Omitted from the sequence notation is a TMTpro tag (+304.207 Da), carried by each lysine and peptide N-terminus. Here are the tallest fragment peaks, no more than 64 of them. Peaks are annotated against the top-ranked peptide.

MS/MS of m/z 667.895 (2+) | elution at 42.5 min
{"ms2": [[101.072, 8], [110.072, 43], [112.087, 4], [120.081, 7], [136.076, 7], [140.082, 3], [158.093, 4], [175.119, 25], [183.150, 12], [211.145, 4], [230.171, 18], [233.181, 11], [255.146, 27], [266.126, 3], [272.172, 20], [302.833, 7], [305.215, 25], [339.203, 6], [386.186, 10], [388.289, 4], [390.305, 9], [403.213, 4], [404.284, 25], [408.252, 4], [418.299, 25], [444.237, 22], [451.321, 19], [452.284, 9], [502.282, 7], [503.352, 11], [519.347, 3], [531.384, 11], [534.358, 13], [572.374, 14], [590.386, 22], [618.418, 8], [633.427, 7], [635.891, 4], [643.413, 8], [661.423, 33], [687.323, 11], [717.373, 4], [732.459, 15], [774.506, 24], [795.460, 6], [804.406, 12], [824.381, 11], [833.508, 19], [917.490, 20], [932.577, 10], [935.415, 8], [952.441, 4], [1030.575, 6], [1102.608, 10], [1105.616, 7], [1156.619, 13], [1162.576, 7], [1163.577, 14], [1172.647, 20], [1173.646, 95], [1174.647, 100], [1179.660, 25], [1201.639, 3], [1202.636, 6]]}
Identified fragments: 255.146 is y2-NH3, 175.119 is y1, 418.299 is b1, 305.215 is intact tag, 272.172 is y2, 917.490 is y8, 833.508 is b5, 732.459 is b4, 804.406 is y7, 531.384 is b2, 386.186 is y3-NH3, 932.577 is b6, 390.305 is a1, 618.418 is b3, 502.282 is y4, 158.093 is y1-NH3, 112.087 is imm(R-NH3), 717.373 is y6, 403.213 is y3
What it could be:
1) LLSNTVMPR (firm)
Chemical formula: C52[13C]7H104N14[15N]2O16S
Monoisotopic mass: 1333.7712 Da
Share of listed intensity explained: 27%
Cleavages seen: 8 of 8
Protein's organism: Mus musculus
Order not shown by the fragments: none

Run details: Sample from Mus musculus. Sample conditions: run type: fraction series; material: white adipose tissue; fraction: basic pH reverse phase fraction 40. The proteins were cleaved with trypsin. Mass spectrometer Q Exactive HF, fragmentation HCD.